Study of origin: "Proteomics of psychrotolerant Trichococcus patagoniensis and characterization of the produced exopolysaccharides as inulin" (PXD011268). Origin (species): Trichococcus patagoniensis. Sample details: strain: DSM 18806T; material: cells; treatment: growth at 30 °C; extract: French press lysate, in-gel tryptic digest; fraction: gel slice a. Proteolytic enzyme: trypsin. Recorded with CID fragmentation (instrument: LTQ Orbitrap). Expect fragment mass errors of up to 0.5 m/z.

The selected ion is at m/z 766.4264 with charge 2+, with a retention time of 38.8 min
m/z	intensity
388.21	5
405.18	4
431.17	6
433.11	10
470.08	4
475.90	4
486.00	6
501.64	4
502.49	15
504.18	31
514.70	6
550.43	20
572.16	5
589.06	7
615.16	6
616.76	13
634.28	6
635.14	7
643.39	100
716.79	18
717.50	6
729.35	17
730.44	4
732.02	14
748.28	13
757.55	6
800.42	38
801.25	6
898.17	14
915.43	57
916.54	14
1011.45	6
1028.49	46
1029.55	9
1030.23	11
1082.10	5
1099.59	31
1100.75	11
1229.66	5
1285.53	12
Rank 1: VFWALDANLAQKR
Assignment confidence: 99%
Modifications: none
Molecular formula: C71H110N20O18
Calculated monoisotopic mass: 1530.8307 Da
Error: +4.9 ppm
Intensity explained: 78%
Bonds covered: 10 of 12
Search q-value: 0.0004
Peak identities: a(3)+ = 405.18; y(3)+ = 431.17; b(3)+ = 433.11; b(4)+ = 504.18; y(9)++ = 514.70; y(10)++ = 550.43; y(5)+ = 615.16; y(11)-H2O++ = 634.28; y(11)++ = 643.39; y(12)++ = 716.79; y(6)+ = 729.35; y(6)+ isotope = 730.44; prec-H2O++ = 757.55; y(7)+ = 800.42; y(7)+ isotope = 801.25; y(8)+ = 915.43; y(8)+ isotope = 916.54; y(9)-NH3+ = 1011.45; y(9)+ = 1028.49; y(9)+ isotope = 1029.55; y(10)+ = 1099.59; y(10)+ isotope = 1100.75; b(11)+ = 1229.66; y(11)+ = 1285.53